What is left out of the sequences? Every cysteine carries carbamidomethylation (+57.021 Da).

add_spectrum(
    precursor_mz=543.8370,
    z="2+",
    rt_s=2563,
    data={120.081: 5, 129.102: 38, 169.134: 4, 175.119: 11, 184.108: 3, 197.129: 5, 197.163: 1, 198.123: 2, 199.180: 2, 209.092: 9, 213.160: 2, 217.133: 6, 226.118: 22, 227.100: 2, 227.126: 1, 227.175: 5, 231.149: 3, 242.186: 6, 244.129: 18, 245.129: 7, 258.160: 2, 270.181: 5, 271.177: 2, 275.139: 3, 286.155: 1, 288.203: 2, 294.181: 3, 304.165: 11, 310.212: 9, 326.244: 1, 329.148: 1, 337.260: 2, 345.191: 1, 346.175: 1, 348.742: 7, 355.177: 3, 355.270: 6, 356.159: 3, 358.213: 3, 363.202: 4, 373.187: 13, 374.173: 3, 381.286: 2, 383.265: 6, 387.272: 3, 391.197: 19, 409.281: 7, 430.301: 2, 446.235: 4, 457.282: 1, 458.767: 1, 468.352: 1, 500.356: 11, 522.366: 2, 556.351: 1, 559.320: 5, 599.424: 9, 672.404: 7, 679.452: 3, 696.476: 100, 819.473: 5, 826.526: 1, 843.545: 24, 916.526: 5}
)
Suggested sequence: DKFPVLVLR
Confidence: 99%
Mods: none | Precursor error: -0.2 ppm | Explained intensity: 66% | Neutral mass: 1085.659 Da
Peak labels:
* 120.081 = F immonium
* 169.134 = internal-PV-CO
* 175.119 = y1
* 197.129 = internal-PV
* 213.160 = internal-VL
* 217.133 = internal-FP-CO
* 226.118 = b2-H2O
* 227.100 = b2-NH3
* 244.129 = b2
* 245.129 = internal-FP
* 271.177 = y2-NH3
* 288.203 = y2
* 310.212 = internal-PVL
* 326.244 = internal-LVL
* 348.742 = y6++
* 363.202 = a3
* 373.187 = b3-H2O
* 374.173 = b3-NH3
* 387.272 = y3
* 391.197 = b3
* 409.281 = internal-PVLV
* 457.282 = internal-FPVL
* 500.356 = y4
* 522.366 = internal-PVLVL
* 599.424 = y5
* 679.452 = y6-NH3
* 696.476 = y6
* 826.526 = y7-NH3
* 843.545 = y7

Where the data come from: Sample details: run type: standard. These are HCD spectra. Sample: chemically synthesised peptides.